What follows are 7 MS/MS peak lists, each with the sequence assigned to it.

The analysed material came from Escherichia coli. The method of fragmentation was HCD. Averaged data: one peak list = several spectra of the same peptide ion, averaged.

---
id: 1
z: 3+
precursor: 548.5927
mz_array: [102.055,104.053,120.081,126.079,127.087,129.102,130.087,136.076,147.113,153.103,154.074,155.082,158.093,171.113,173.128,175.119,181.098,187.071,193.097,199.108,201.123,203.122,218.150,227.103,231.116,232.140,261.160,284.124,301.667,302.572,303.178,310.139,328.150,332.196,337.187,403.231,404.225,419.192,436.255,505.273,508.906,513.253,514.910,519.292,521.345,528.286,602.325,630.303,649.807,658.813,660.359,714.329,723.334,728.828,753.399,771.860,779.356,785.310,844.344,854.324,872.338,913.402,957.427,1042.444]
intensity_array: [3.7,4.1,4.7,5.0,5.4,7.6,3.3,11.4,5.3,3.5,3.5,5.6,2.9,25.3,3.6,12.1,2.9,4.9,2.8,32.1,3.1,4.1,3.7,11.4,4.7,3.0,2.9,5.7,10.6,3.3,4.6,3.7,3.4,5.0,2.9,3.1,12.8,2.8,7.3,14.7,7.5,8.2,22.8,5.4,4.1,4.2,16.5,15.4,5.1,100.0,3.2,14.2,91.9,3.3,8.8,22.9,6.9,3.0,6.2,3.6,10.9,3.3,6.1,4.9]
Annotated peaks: y1 +R = 175.119, y2 +G = 232.140, y3 +A = 303.178, y4 +T = 404.225, y5 +T = 505.273, y6 +P = 602.325, y6 2+ = 301.667, y15 2+ = 723.334, y16 2+ +P = 771.860, y16 3+ = 514.910, b2 +TP = 199.108, b8 = 785.310, b9 +S = 872.338, b11 +LG = 1042.444, y1-NH3 = 158.093, y15-H2O 2+ = 714.329, b2-H2O = 181.098, b9-H2O = 854.324, a2 = 171.113, a9 = 844.344, internal GP-CO = 127.087, internal GP = 155.082, internal SL-CO = 173.128, internal SL = 201.123, imm. Y = 136.076
Peptide: TPEGYASGSLGPTTAGR and a sodium ion in place of a proton (+21.982 Da), position not fixed by the fragments - secure

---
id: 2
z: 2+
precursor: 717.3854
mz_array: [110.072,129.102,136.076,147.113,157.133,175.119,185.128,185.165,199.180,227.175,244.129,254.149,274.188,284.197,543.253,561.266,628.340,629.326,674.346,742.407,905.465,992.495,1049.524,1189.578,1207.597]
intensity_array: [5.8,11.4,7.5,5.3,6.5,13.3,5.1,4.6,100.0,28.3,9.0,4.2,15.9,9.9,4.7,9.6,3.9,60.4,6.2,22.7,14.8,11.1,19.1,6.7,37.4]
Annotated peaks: y1 +R = 175.119, y2 +V = 274.188, y5 +PEQ[+0.9840] = 629.326, y6 +L = 742.407, y7 +Y = 905.465, y8 +S = 992.495, y9 +G = 1049.524, y11 +GT = 1207.597, b2 +II = 227.175, b3 +G = 284.197, y11-H2O = 1189.578, b7-H2O = 674.346, a2 = 199.180, imm. Y = 136.076
Peptide: IIGTGSYLPEQ[+0.9840]VR - secure
Calculated monoisotopic mass: 1432.7562 Da
Order taken from the database: P9-Q11

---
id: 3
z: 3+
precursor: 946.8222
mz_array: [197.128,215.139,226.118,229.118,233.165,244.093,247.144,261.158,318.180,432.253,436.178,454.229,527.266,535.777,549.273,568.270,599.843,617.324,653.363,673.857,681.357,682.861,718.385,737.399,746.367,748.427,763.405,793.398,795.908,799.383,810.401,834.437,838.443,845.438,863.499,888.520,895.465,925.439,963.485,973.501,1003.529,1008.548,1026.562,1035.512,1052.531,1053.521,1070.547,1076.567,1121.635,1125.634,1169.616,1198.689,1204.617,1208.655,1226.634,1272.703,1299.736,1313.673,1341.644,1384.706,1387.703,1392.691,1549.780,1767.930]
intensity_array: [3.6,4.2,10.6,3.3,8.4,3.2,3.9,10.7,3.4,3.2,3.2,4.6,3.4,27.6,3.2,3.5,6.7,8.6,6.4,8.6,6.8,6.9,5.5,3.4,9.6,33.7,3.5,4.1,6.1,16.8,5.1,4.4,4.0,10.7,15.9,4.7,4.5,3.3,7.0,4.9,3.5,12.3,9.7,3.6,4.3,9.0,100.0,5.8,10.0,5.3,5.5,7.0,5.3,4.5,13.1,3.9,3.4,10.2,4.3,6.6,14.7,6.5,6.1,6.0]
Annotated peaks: y5 = 617.324, y6 +E = 746.367, y7 +V = 845.438, y8 +Q = 973.501, y9 +P = 1070.547, y9 2+ = 535.777, y10 +V = 1169.616, y11 +G = 1226.634, y12 +S = 1313.673, y13 +A = 1384.706, b2 +LF = 261.158, b3 +G = 318.180, b15 2+ = 763.405, y9-H2O = 1052.531, y9-NH3 = 1053.521, y9-NH3 2+ = 527.266, y19-NH3 2+ = 963.485, a2 = 233.165, internal VP = 197.128, internal PQ = 226.118, internal VE = 229.118, internal EN = 244.093, internal PQVE = 454.229, internal PQVEN = 568.270, internal PQVENL = 681.357
Peptide: LFGYAK[+58.0055]TGLLSSSAASGVPQVENLENK - probable
Calculated monoisotopic mass: 2837.4447 Da
Order taken from the database: L1-F2, Y4-A14, N23-K27

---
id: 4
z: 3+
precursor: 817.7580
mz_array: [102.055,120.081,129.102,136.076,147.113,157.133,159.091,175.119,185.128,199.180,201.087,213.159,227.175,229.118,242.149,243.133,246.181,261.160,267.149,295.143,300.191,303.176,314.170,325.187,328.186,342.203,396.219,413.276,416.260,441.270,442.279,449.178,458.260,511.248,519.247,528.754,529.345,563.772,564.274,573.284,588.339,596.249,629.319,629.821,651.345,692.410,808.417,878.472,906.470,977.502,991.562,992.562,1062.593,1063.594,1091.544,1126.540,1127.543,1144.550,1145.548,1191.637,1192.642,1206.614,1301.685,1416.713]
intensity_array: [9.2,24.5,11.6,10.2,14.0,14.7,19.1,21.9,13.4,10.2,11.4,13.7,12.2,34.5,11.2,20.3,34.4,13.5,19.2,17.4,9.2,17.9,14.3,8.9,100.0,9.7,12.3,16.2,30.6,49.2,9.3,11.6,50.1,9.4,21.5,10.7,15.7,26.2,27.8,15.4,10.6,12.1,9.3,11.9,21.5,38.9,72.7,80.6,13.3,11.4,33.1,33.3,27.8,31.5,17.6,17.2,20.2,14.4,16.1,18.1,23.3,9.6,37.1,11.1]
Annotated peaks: y1 +K = 147.113, y2 +V = 246.181, y4 +PD = 458.260, y5 +D = 573.284, y8 +VPH = 906.470, y9 +A = 977.502, y10 +N = 1091.544, y12 +PL = 1301.685, y12 2+ = 651.345, y13 +D = 1416.713, b2 +ID = 229.118, b3 +V = 328.186, b4 +L = 441.270, y1-H2O = 129.102, a3 = 300.191, a4 = 413.276, internal PLN = 325.187, internal PLNA = 396.219, imm. F = 120.081, imm. W = 159.091, b4 isotope = 442.279
Peptide: IDVLIFF[+0.9840]WDPLNAVPHDPDVK - secure
Calculated monoisotopic mass: 2450.2522 Da
Order taken from the database: I1-D2, I5-W8, P10-L11, V14-H16, P18-D19

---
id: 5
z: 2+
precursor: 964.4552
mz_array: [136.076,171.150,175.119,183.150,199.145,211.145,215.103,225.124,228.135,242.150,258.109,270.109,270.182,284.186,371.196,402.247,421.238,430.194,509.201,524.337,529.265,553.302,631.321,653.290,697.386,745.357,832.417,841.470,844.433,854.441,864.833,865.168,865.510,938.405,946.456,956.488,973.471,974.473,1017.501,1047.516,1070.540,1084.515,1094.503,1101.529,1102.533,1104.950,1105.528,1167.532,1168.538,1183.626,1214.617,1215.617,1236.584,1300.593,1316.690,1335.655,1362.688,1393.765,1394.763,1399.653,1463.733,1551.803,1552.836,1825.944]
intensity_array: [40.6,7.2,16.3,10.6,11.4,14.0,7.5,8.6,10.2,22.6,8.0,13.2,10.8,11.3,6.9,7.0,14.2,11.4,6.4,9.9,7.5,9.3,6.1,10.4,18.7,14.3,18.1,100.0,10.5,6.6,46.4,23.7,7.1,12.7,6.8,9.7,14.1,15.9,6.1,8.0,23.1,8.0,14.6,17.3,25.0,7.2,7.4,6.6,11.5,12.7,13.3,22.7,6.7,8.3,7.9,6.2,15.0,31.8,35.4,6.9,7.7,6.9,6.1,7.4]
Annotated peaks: y1 +R = 175.119, y3 +QV = 402.247, y5 +ND = 631.321, y6 +N = 745.357, y7 +V = 844.433, y8 +E = 973.471, y9 +Q = 1101.529, y10 +L = 1214.617, y11 +F[+0.9840] = 1362.688, y12 +T = 1463.733, b2 +VD = 215.103, b8-NH3 = 938.405, internal LQE = 371.196, imm. Y = 136.076, y8 isotope = 974.473
Peptide: VDYSTF[+0.9840]LQEVNNDQVR - secure
Calculated monoisotopic mass: 1926.8959 Da
Order taken from the database: V1-D2, Y3-S4, N12-D13, Q14-V15

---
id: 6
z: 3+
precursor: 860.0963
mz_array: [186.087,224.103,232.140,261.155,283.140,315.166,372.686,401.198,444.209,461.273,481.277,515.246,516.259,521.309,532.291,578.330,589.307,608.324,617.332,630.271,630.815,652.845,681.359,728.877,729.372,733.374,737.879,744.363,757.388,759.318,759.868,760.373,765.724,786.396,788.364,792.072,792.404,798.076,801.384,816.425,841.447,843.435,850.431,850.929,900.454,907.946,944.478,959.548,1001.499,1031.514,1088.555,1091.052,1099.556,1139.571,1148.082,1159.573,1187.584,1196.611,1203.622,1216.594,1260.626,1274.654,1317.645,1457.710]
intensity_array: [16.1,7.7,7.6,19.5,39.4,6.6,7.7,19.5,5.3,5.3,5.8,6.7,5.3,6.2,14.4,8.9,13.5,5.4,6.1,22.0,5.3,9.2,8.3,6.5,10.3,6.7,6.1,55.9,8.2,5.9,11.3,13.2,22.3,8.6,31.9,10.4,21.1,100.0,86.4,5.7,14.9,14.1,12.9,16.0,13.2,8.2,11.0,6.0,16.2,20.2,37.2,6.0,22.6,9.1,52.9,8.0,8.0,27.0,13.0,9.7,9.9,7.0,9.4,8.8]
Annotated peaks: y4 = 532.291, y6 +PD = 744.363, y6 2+ = 372.686, y7 +V = 843.435, y8 +T = 944.478, y9 +S = 1031.514, y9 2+ = 516.259, y10 +Q = 1159.573, y11 +T = 1260.626, y11 2+ = 630.815, y16 2+ = 907.946, b2 +NA = 186.087, b3 +P = 283.140, y14-NH3 2+ = 801.384, y19-H2O 2+ = 1091.052, y20-H2O 2+ = 1139.571
Peptide: NAPPPTK[+58.0055]PVETQTQSTVPDKNDR - probable
Calculated monoisotopic mass: 2577.2671 Da
Order taken from the database: N1-A2, P4-K7, P8-Q12, P18-D19, K20-R23

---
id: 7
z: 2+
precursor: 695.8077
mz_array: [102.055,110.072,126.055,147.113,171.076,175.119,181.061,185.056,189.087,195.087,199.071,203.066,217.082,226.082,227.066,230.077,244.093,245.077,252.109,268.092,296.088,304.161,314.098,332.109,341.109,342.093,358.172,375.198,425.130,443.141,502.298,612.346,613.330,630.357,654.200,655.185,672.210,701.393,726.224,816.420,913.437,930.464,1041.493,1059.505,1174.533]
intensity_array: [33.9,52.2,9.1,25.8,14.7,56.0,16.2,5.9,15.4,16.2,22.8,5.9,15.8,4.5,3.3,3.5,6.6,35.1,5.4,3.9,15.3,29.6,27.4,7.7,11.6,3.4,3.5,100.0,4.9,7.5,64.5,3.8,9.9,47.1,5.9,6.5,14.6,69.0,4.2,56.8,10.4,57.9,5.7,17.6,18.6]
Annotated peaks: y1 +R = 175.119, y2 +E = 304.161, y3 +A = 375.198, y4 +I[+14.0157] = 502.298, y5 +Q = 630.357, y6 +A = 701.393, y7 +D = 816.420, y8 +N = 930.464, y9 +E = 1059.505, y10 +D = 1174.533, b2 +ES = 217.082, b3 +D = 332.109, y3-NH3 = 358.172, y5-H2O = 612.346, y5-NH3 = 613.330, y8-NH3 = 913.437, y9-H2O = 1041.493, b2-H2O = 199.071, b3-H2O = 314.098, b4-H2O = 443.141, b6-H2O = 672.210, a1 = 102.055, a2 = 189.087, internal SD-H2O = 185.056, internal SD = 203.066, internal EN-H2O = 226.082, internal DE-H2O = 227.066, internal ND = 230.077, internal EN = 244.093, internal DE = 245.077
Peptide: ESDENDAQI[+14.0157]AER - secure
Calculated monoisotopic mass: 1389.6008 Da
Order taken from the database: E1-S2